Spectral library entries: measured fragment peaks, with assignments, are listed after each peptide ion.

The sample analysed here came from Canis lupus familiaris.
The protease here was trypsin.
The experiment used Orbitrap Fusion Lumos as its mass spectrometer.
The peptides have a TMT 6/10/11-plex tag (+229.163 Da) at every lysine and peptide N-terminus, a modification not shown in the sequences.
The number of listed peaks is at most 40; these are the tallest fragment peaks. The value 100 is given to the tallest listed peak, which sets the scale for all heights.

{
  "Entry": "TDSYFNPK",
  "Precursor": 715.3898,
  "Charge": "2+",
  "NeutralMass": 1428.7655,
  "peaks": {"173.1492": 14, "186.1526": 7, "230.1698": [100, "intact tag"], "287.1915": 18, "331.2175": [9, "b1"], "376.2757": [44, "y1"], "422.2601": 19, "446.2447": [40, "b2"], "447.3130": 26, "450.2547": 28, "473.3284": [87, "y2"], "533.2767": [18, "b3"], "576.3553": 19, "585.3247": 16, "587.3712": [20, "y3"], "613.3182": 25, "656.3619": 8, "668.3453": [18, "a4"], "675.4235": 19, "684.3550": 37, "696.3411": [33, "b4"], "734.4396": [11, "y4"], "746.4612": 19, "755.3929": 37, "815.4138": [12, "a5"], "817.4987": 22, "843.4085": [30, "b5"], "854.4625": 23, "929.4584": [8, "a6"], "957.4520": [50, "b6"], "980.5626": 13, "983.5031": 24, "984.5339": [11, "y6"], "1054.5315": 9, "1200.6366": 11, "1257.6543": 8, "1271.6715": 9, "1272.6694": 22, "1274.6814": 39, "1411.7770": 10}
}
Confidence: secure

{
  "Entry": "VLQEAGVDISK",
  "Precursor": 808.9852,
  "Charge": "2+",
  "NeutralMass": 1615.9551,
  "peaks": {"110.0710": 8, "173.1494": 9, "176.1590": 5, "186.1529": 5, "230.1581": 8, "230.1702": [100, "intact tag"], "301.2441": [28, "a1"], "329.2387": [59, "b1"], "376.2762": [26, "y1"], "384.1852": 4, "414.3289": [7, "a2"], "442.3237": [25, "b2"], "463.3082": [24, "y2"], "542.3870": [5, "a3"], "547.7877": 7, "570.3827": [26, "b3"], "576.3932": [34, "y3"], "628.3004": 11, "671.4296": [9, "a4"], "691.4203": [23, "y4"], "699.4257": [32, "b4"], "770.4633": [21, "b5"], "790.4891": [6, "y5"], "827.4865": [19, "b6"], "847.5125": [22, "y6"], "871.8232": 5, "886.4736": 9, "918.5508": [21, "y7"], "926.5541": [15, "b7"], "957.5125": 17, "1029.5784": [9, "y8-H2O"], "1041.5800": [32, "b8"], "1047.5941": [14, "y8"], "1175.6495": [13, "y9"], "1241.1172": 5, "1288.7395": [17, "y10"], "1444.8306": 5, "1459.8412": 11, "1461.8497": 17, "1598.9642": 5}
}
Confidence: secure

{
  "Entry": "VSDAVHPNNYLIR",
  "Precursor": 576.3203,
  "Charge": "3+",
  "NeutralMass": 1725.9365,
  "peaks": {"110.0711": [49, "immonium H"], "136.0756": [5, "immonium Y"], "175.1189": [21, "y1"], "212.1031": [7, "int. PN"], "230.1702": [20, "intact tag"], "248.1809": 5, "301.2437": [4, "a1"], "326.1460": [8, "int. PNN"], "329.2383": [6, "b1"], "376.2761": 10, "401.2872": [8, "y3"], "433.2986": 3, "486.2943": 4, "489.2094": [7, "int. PNNY"], "499.2993": 4, "531.2984": [59, "b3"], "564.3520": [5, "y4"], "574.3411": [6, "a4"], "582.3036": [4, "b9++"], "582.8371": 5, "602.3359": [79, "b4"], "659.8744": 4, "663.8374": [5, "b10++"], "673.4100": [19, "a5"], "678.3934": [13, "y5"], "682.4036": 4, "685.4846": 4, "692.3802": 4, "701.4041": [66, "b5"], "753.4227": 5, "775.4115": [7, "y6-NH3"], "792.4384": [26, "y6"], "803.4067": 6, "810.4665": [4, "a6"], "838.4639": [9, "b6"], "872.4681": [6, "y7-NH3"], "889.4916": [100, "y7"], "1026.5481": [7, "y8"], "1508.8445": 10, "1662.9611": 32}
}
Confidence: secure